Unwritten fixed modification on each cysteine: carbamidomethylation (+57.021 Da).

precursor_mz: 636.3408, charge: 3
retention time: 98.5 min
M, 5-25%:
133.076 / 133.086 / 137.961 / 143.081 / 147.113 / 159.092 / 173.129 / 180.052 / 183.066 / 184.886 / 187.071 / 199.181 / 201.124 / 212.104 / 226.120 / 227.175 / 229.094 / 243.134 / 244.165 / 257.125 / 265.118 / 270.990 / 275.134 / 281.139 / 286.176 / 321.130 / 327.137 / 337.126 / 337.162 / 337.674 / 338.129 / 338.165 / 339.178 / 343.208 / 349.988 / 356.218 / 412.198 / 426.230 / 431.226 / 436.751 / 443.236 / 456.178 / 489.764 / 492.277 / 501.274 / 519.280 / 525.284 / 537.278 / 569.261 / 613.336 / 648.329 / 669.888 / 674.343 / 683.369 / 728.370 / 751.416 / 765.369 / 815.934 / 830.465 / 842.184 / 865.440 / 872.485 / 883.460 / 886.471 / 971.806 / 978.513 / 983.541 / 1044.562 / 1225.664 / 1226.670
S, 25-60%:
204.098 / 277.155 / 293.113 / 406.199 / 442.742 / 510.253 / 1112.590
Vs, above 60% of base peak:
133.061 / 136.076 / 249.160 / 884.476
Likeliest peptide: IYEYIIEVPLHQYAR, confident, 99%
Elemental formula: C91H135N21O24
Precursor mass error: +0.9 ppm
Cleavages seen: 9 of 14
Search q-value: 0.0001
Species: Saccharomyces cerevisiae
Peak assignments:
136.08 imm Y
249.16 a2
277.16 b2
337.67 y5(2+)
356.22 IIE internal
406.20 b3
442.74 y7(2+)
456.18 YEY internal
492.28 y8(2+)
519.28 EYII internal
537.28 y4
569.26 b4
613.34 y10(2+)
669.89 y11(2+)
674.34 y5
751.42 y12(2+)
815.93 y13(2+)
884.48 y7
983.54 y8
1112.59 y9
1225.66 y10
1226.67 y10 13C

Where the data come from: Species of origin: Saccharomyces cerevisiae. Recorded for this sample: treatment: anti-FLAG pull-down (bait Xrn1-FLAG); extract: SDS-PAGE in-gel tryptic digest. Digestion protease: trypsin. The fragmentation method was HCD, and the measurements were made on Q Exactive.